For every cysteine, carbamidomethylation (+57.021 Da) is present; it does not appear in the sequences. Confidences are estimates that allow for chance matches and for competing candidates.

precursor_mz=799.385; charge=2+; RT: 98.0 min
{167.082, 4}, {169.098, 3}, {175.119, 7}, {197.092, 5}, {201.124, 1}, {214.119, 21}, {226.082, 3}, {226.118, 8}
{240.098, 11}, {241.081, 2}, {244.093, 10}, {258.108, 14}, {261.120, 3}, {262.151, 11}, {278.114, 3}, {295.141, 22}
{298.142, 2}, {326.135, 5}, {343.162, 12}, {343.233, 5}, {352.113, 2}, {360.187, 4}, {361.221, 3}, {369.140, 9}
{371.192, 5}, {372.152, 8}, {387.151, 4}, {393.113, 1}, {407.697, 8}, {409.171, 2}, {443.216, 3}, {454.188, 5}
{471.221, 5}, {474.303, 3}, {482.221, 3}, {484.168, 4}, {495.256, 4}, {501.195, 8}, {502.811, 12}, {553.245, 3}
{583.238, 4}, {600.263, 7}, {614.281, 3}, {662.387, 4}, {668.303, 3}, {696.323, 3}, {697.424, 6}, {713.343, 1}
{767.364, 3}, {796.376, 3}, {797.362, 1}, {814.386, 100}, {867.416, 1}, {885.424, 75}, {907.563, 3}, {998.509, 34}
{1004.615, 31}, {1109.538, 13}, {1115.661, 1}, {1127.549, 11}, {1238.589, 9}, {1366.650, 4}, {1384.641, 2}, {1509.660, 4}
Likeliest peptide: VNEQELAPY[Phospho]LVSR [firm]
Monoisotopic mass: 1596.7549 Da; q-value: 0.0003
Explained peaks:
m/z 175.119: y1
m/z 262.151: y2
m/z 361.221: y3
m/z 474.303: y4
m/z 814.386: y6
m/z 407.697: y6^2
m/z 885.424: y7
m/z 443.216: y7^2
m/z 998.509: y8
m/z 1127.549: y9
m/z 1384.641: y11
m/z 214.119: b2
m/z 343.162: b3
m/z 471.221: b4
m/z 600.263: b5
m/z 713.343: b6
m/z 796.376: y6-H2O
m/z 797.362: y6-NH3
m/z 867.416: y7-H2O
m/z 1109.538: y9-H2O
m/z 1238.589: y10-NH3
m/z 1366.650: y11-H2O
m/z 197.092: b2-NH3
m/z 326.135: b3-NH3
m/z 583.238: b5-NH3
m/z 696.323: b6-NH3
m/z 767.364: b7-NH3
m/z 169.098: int(AP)
m/z 226.082: int(NE-H2O)
m/z 240.098: int(EQ-H2O)
m/z 244.093: int(NE)
m/z 258.108: int(EQ)
m/z 369.140: int(EQE-H2O)
m/z 371.192: int(QEL)
m/z 372.152: int(NEQ)
m/z 387.151: int(EQE)
m/z 501.195: int(NEQE)
m/z 553.245: int(PY[Phospho]LV)

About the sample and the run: The sample is from Caenorhabditis elegans. Sample conditions: material: whole animals, neuronal proteins labelled by TurboID; genotype: pan-neuronal pkc-1(A160E) gain of function; pan-neuronal TurboID; time: young adult; extract: streptavidin-enriched proteins, phosphopeptides. The sample was digested using trypsin. Run on Q Exactive HF, fragmented with HCD.